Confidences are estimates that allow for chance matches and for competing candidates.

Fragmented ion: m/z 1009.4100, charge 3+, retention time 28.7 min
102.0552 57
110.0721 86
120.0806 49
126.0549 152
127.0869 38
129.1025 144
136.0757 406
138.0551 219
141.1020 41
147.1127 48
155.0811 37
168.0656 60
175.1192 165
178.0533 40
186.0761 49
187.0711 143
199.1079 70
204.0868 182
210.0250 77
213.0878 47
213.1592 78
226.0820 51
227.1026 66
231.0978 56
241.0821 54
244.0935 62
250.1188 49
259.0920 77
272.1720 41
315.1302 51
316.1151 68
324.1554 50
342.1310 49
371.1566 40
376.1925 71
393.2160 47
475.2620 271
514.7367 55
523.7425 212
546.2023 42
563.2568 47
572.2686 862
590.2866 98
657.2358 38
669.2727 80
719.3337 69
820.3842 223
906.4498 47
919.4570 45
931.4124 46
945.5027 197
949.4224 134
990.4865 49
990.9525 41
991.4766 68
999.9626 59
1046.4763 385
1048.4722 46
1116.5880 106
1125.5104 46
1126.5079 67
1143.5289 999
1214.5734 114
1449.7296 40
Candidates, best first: {"GEEETENNDSETAENYAPPETEDVSNR": "99%"}
PTMs: none | Calculated mass: 3025.2181 Da | Precursor mass error: -3.3 ppm | Intensity explained: 70% | Backbone bonds with an ion: 13 of 26 | Source protein: Sperm acrosome membrane-associated protein 1 (SPACA1, Q9HBV2) | Residues: 47-73 | Taxon: Homo sapiens | Neutral mass: 3025.208 Da | Residues whose order the peaks leave open: G1-E2, E4-T5, E6-Y16, S25-N26
Marked peaks:
  175.1192 y1
  376.1925 y3
  475.2620 y4
  590.2866 y5
  719.3337 y6
  820.3842 y7
  949.4224 y8
  1046.4763 y9
  523.7425 y9^2+
  1143.5289 y10
  572.2686 y10^2+
  1214.5734 y11
  187.0711 b2
  316.1151 b3
  546.2023 b5
  931.4124 y8-18
  514.7367 y9-18^2+
  1125.5104 y10-18
  1126.5079 y10-17
  563.2568 y10-18^2+
  657.2358 b6-18
  199.1079 int(PE-28)
  213.0878 int(ET-18)
  226.0820 int(EN-18)
  227.1026 int(PE)
  231.0978 int(ET)
  241.0821 int(EE-18)
  244.0935 int(EN)
  259.0920 int(EE)
  315.1302 int(AEN)
  324.1554 int(PPE)
  669.2727 int(PPETED)
  102.0552 E immonium
  136.0757 Y immonium

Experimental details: The material is from Homo sapiens. Experimental condition: material: ejaculated spermatozoa. Frag. method: HCD.